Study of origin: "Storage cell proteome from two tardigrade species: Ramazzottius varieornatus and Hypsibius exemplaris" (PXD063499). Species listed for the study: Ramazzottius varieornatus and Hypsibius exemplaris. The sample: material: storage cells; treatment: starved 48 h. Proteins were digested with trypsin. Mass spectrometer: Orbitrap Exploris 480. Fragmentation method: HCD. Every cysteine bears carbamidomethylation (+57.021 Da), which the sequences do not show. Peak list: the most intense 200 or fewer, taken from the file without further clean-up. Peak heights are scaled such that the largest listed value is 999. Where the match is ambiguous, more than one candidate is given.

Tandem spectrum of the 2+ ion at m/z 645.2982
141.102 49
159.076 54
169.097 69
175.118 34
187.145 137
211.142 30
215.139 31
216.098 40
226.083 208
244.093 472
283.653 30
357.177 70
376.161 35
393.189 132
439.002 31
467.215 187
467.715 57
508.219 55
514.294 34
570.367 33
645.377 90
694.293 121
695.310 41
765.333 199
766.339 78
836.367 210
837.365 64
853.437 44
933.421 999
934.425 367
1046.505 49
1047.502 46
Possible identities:
1. ENLPAAWDW(+31.99)R (fairly high, 90%)
Modifications: dioxidation on W9 | Formula: C58H80N16O18 | Calculated mass: 1288.5836 Da | Observed mass: 1288.582 Da
Fragment ions: 141.102 -> int PA-CO; 169.097 -> int PA; 175.118 -> y1; 211.142 -> int LP; 216.098 -> a2; 226.083 -> b2-H2O; 244.093 -> b2; 357.177 -> b3; 376.161 -> y2-NH3; 393.189 -> y2; 467.215 -> y7^2; 467.715 -> y7^2 iso1; 508.219 -> y3; 694.293 -> y4; 765.333 -> y5; 766.339 -> y5 iso1; 836.367 -> y6; 837.365 -> y6 iso1; 933.421 -> y7; 934.425 -> y7 iso1; 1046.505 -> y8; 1047.502 -> y8 iso1